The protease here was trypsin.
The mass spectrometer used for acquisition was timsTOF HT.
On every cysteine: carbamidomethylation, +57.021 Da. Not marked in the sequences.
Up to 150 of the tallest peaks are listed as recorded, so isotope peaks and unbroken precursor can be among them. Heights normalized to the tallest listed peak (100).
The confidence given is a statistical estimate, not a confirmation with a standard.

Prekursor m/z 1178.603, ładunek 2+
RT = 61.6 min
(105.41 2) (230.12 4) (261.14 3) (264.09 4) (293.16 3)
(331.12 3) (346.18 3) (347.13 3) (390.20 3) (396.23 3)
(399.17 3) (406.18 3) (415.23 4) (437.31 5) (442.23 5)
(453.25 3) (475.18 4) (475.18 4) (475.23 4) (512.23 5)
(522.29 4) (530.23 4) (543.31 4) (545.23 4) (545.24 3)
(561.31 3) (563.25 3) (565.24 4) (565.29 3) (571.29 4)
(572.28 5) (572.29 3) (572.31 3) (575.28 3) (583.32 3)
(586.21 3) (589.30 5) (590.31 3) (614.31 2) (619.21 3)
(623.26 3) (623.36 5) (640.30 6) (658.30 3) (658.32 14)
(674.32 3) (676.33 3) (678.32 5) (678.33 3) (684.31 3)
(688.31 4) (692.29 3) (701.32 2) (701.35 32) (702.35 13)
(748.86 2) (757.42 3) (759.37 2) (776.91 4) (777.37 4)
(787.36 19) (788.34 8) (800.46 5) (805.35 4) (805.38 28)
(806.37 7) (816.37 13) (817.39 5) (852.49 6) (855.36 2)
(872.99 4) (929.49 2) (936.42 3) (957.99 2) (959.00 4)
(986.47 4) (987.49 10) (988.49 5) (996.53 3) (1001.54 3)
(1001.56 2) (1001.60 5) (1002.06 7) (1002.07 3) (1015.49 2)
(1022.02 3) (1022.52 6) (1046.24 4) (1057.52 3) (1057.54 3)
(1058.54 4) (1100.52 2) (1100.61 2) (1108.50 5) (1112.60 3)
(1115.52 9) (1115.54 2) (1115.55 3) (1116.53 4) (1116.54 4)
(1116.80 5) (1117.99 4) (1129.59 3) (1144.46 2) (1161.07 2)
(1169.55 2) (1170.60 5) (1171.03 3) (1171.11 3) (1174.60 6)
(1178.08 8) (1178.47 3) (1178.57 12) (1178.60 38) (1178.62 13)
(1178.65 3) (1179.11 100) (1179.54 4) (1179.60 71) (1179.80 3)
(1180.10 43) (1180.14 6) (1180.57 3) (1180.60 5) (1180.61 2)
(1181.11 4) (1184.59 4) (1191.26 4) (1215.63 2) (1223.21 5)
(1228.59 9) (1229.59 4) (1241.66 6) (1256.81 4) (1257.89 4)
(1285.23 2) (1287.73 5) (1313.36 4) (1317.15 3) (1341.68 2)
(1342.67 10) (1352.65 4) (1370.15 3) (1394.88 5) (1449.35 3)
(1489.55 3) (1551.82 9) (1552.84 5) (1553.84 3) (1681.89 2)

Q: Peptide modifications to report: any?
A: The answer is no.

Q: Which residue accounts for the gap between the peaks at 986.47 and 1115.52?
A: A residue mass of 129.04, that of glutamate (E), matches the observed gap of 129.05.

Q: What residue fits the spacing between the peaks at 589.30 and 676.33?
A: The match is serine (S): gap 87.03, residue mass 87.03.

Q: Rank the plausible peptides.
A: ELAQFSEPIIIEGLDPEDVNK, probability 0.99

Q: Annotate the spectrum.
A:
- y6, 701.35
- y7, 816.37
- y9, 986.47
- y10, 1115.52
- y11, 1228.59
- y12, 1341.68
- y14, 1551.82
- y17++, 957.99
- y18++, 1022.02
- y19++, 1057.54
- b4, 442.23
- b5, 589.30
- b6, 676.33
- b7, 805.38
- b9, 1015.49
- b11, 1241.66
- y6-NH3, 684.31
- b5-H2O, 571.29
- b5-NH3, 572.28
- b6-H2O, 658.32
- b7-H2O, 787.36
- b7-NH3, 788.34
- a5, 561.31
- p++, 1178.60
- y6 isotope, 702.35
- y18++ isotope, 1022.52
- y10 isotope, 1116.53
- p++ isotope, 1179.11
- p++ 2nd isotope, 1179.60
- p++ 3rd isotope, 1180.10
- y11 isotope, 1229.59
- y14 isotope, 1552.84
- y14 2nd isotope, 1553.84

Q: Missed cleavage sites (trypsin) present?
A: None present.

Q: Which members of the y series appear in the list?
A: y6, y7, y9, y10, y11, y12, y14, y17, y18 and y19.

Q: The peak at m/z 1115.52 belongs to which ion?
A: Ion: y10. m/z: 1115.52. Corresponds to the last 10 residues (EGLDPEDVNK), charge 1+.